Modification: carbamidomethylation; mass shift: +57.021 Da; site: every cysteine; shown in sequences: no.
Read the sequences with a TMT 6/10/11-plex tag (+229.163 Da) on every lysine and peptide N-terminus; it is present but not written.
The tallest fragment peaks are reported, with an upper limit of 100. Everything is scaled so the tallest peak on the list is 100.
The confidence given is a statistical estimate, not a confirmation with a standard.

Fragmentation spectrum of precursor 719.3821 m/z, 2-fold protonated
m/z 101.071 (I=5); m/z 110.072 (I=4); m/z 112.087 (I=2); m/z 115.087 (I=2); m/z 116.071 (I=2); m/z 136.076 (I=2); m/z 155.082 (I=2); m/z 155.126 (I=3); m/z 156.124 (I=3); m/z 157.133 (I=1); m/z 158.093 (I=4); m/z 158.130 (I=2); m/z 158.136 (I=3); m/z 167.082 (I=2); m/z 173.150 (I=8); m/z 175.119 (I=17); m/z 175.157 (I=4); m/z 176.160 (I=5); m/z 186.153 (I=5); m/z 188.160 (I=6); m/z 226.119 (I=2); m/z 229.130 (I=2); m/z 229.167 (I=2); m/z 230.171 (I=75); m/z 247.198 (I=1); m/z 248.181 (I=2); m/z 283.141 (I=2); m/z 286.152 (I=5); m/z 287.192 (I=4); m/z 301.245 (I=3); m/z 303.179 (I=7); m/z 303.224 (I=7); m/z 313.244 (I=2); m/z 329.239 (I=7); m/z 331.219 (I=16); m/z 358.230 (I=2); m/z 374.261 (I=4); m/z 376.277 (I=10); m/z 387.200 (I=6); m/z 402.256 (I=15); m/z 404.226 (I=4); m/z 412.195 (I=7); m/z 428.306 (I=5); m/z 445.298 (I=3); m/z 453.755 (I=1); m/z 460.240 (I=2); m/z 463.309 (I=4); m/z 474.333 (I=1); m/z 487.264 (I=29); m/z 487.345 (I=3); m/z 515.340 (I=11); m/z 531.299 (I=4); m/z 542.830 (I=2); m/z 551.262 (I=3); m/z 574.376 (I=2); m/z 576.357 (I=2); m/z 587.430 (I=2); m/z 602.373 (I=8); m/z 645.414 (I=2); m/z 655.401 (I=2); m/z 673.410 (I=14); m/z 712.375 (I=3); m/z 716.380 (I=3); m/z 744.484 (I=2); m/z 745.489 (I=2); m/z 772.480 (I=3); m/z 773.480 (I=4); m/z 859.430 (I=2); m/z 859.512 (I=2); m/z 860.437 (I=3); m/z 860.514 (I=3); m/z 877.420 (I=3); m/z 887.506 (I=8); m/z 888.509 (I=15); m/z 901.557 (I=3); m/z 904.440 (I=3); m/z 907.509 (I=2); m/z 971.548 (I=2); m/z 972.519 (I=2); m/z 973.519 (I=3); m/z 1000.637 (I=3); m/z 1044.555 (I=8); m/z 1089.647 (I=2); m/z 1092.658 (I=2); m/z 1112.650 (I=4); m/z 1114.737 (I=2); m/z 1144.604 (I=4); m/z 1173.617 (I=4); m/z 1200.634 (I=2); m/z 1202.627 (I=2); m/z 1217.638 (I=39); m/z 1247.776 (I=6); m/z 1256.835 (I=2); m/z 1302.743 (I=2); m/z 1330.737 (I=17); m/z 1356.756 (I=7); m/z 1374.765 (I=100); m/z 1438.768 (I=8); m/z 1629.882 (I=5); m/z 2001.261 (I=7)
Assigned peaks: y1 at 175.119; y2 at 303.179; y3 at 404.226; y4 at 551.262; b1 at 331.219; b2 at 402.256; b3 at 515.340; b4 at 602.373; b5 at 673.410; b6 at 772.480; b7 at 887.506; y1-NH3 at 158.093; y2-NH3 at 286.152; y3-NH3 at 387.200; y4-CH4SO at 487.264; y8-CH4SO at 859.430; y9-CH4SO at 972.519; b5-H2O at 655.401; a1 at 303.224; a2 at 374.261; a3 at 487.345; a4 at 574.376; a5 at 645.414; a6 at 744.484; a7 at 859.512; immonium Q at 101.071; immonium R-NH3 at 112.087; intact tag at 230.171
Best hit: TALSAVDM(ox)TQR
Probability: 0.99
Monoisotopic mass: 1436.7496 Da; Error: +0.0 ppm; Intensity explained: 39%; Backbone bonds with an ion: 10 of 10; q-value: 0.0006; Protein match: DNA-directed RNA polymerase I subunit RPA1 (POLR1A, O95602); Location: 505-515; Organism: Homo sapiens; Measured neutral mass: 1436.750 Da; Order not shown by the fragments: none

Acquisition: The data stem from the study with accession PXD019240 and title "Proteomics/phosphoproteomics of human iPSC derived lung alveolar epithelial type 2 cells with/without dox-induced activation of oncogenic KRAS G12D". The sample material stems from Homo sapiens. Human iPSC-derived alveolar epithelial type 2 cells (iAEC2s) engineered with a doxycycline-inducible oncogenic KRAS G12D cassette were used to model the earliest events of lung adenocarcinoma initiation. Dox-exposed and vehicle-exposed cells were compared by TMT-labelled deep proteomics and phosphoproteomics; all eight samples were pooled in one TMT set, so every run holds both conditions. The proteins underwent trypsin digestion. Data were collected on Q Exactive HF-X. Fragment m/z values are singly charged equivalents where a charge could be assigned, and as recorded otherwise.